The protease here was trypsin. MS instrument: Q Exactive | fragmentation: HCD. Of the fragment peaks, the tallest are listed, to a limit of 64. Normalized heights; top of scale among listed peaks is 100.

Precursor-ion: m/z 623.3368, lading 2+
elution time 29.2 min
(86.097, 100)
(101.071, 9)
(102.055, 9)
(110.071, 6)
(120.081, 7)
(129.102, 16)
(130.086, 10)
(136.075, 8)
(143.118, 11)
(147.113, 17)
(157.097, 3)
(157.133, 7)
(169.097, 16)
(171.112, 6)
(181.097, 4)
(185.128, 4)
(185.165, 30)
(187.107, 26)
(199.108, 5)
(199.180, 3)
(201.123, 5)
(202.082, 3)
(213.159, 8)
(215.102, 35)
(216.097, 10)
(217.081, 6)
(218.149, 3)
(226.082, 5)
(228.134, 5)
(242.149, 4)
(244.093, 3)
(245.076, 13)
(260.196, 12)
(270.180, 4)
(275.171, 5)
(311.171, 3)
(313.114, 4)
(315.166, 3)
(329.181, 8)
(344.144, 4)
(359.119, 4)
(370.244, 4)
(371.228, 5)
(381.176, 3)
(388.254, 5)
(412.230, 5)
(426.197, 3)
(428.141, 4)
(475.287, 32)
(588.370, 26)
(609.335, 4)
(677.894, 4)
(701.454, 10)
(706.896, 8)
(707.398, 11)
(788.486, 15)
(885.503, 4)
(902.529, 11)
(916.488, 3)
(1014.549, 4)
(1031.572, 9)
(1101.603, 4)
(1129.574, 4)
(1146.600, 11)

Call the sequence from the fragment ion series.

The precursor's neutral mass is 1244.659 Da, given m/z 623.3368 and charge 2+.

The y ions, taken from the C-terminus, build up from water plus a proton (19.018):
y1 147.113: +128.095 = K
y2 260.196: +113.083 = L/I
y3 388.254: +128.058 = Q
y4 475.287: +87.033 = S
y5 588.370: +113.083 = L/I
y6 701.454: +113.084 = L/I
y7 788.486: +87.032 = S
y8 902.529: +114.043 = N
y9 1031.572: +129.043 = E
y10 1146.600: +115.028 = D
MH+ exceeds the last y ion by 99.07, corresponding to V

The b ions, taken from the N-terminus, build up from a proton (1.007):
b2 215.102: +214.095 = maybe D + V; order not shown
b3 344.144: +129.042 = E

Spectrum assigned to VDENSLLSQLK (calc. 1244.661 Da). Note that the steps do not separate L from I.

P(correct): 99%
Marked peaks: 147.113 [y1], 260.196 [y2], 388.254 [y3], 475.287 [y4], 588.370 [y5], 701.454 [y6], 788.486 [y7], 902.529 [y8], 1031.572 [y9], 1146.600 [y10], 215.102 [b2], 344.144 [b3], 129.102 [y1-H2O], 130.086 [y1-NH3], 370.244 [y3-H2O], 371.228 [y3-NH3], 885.503 [y8-NH3], 1014.549 [y9-NH3], 1129.574 [y10-NH3], 187.107 [a2], 201.123 [int SL], 202.082 [int NS], 216.097 [int SQ], 217.081 [int DE-CO], 226.082 [int EN-H2O], 242.149 [int QL], 244.093 [int EN], 245.076 [int DE], 311.171 [int LSQ-H2O], 315.166 [int NSL], 329.181 [int LSQ], 359.119 [int DEN], 86.097 [immonium L/I], 101.071 [immonium Q], 102.055 [immonium E]